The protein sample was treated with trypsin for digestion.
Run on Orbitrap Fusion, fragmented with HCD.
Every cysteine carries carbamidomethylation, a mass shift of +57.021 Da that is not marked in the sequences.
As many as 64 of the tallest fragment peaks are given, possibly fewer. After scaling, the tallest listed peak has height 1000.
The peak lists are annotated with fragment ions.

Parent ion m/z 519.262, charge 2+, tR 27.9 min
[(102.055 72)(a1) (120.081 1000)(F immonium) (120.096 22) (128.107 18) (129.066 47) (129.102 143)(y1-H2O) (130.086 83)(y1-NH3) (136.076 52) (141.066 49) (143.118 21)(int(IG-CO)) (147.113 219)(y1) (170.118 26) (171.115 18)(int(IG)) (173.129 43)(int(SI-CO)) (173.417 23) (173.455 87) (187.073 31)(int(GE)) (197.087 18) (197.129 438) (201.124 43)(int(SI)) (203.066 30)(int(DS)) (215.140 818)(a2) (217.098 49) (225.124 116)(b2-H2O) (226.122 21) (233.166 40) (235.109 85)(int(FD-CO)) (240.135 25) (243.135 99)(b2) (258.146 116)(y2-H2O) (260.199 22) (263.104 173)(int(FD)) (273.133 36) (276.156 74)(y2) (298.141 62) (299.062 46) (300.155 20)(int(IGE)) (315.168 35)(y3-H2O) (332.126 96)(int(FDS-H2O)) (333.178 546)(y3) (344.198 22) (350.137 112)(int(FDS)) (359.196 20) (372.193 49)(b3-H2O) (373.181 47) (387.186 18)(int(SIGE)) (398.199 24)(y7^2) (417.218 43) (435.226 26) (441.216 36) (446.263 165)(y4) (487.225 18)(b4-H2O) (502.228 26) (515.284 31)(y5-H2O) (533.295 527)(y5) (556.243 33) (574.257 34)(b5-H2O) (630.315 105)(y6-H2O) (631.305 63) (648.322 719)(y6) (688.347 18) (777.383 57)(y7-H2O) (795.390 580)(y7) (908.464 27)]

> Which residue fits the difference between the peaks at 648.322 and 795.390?
The spacing of 147.068 matches phenylalanine (F), whose residue mass is 147.068.

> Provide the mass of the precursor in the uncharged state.
1036.509 Da, where the mass equals 2 times (m/z − 1.00728).

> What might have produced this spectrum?
ELFDSIGEK
How sure: 99%